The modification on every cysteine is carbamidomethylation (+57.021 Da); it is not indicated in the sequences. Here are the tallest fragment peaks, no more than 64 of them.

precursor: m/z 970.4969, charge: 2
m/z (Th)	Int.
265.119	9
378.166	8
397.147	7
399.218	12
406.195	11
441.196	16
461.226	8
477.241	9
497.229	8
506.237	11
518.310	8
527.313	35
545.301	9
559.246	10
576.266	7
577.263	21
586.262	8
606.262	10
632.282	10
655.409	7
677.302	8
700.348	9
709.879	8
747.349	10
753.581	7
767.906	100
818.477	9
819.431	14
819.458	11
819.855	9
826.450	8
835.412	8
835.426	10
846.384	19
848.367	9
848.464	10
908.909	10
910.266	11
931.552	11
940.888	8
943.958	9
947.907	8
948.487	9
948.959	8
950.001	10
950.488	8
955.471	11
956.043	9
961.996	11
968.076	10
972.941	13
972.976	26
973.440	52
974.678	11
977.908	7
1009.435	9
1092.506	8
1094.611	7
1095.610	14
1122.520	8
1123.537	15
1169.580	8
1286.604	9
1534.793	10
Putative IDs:
* EYIPEDVYIYKPPVSK (confidence 90%)
Elemental formula: C93H138N18O27
Precursor error: -9.6 ppm
Bond coverage: 7 of 15
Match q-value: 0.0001
Peak annotations: a2+ (265.119), b3+ (406.195), internal PEDV (441.196), y5+ (527.313), b5+ (632.282), y6+ (655.409), b12-NH3++ (747.349), y13++ (767.906), y7+ (818.477), b7+ (846.384), y8+ (931.552), parent-NH3++ (961.996), b8+ (1009.435), y9+ (1094.611), b9+ (1122.520), y13+ (1534.793)

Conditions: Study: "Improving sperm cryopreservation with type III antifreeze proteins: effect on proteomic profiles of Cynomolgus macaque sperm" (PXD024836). Recorded for this sample: organism: Macaca fascicularis; material: sperm. The digestion used trypsin. Spectra from timsTOF Pro.